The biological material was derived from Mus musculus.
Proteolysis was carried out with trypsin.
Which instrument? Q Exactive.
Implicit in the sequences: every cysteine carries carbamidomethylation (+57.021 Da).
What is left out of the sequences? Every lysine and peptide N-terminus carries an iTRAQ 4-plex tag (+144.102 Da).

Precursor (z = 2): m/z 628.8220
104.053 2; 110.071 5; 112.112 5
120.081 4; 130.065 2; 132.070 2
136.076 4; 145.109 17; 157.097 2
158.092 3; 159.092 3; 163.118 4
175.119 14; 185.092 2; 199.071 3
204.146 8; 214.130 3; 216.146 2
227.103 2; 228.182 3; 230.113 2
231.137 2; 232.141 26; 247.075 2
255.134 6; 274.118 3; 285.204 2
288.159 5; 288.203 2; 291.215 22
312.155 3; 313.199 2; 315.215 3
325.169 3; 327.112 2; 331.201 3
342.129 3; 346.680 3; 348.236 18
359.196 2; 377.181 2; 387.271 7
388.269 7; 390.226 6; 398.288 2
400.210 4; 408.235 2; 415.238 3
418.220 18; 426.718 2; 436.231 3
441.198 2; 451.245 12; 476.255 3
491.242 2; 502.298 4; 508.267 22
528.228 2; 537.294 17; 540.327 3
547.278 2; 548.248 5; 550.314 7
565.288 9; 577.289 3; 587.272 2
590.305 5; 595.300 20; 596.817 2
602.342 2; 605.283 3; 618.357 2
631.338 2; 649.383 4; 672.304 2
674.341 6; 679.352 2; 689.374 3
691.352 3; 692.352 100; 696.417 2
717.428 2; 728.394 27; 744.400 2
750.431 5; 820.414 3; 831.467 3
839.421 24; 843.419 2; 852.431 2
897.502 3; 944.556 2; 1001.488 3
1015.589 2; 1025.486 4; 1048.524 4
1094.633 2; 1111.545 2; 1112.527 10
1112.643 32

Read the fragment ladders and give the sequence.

The precursor appears at m/z 628.8220 with charge 2+; its neutral mass is 1255.629 Da.

y ladder, read from the C-terminal end, beginning with water plus a proton (19.018):
y1 291.215: +272.197 = K(+144.10)
y2 348.236: +57.021 = G
y3 508.267: +160.031 = C(+57.02)
y4 595.300: +87.033 = S
y5 692.352: +97.052 = P
y6 839.421: +147.069 = F
The gap from the last y ion to the whole peptide (MH+) is 417.22, which corresponds to a gap that fits C(+57.02) + L/I, or S + W, after taking off the terminal +144.10 (order open)

Start at 1.007 (a proton) and follow the b series from the N-terminus:
b1 232.141: +231.134 = S with the terminal +144.10
b2 418.220: +186.079 = W
b3 565.288: +147.068 = F

Result: SWFPSCGK, 1255.626 Da (calculated).

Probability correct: 0.99
Fragment assignments: y1 at 291.215; y2 at 348.236; y3 at 508.267; y4 at 595.300; y5 at 692.352; y5²⁺ at 346.680; y6 at 839.421; b1 at 232.141; b2 at 418.220; b3 at 565.288; y3-NH3 at 491.242; y4-H2O at 577.289; y5-H2O at 674.341; b2-H2O at 400.210; b3-H2O at 547.278; a1 at 204.146; a2 at 390.226; a3 at 537.294; internal-PS-CO at 157.097; internal-PS at 185.092; imm F at 120.081; imm W at 159.092; tag ion at 145.109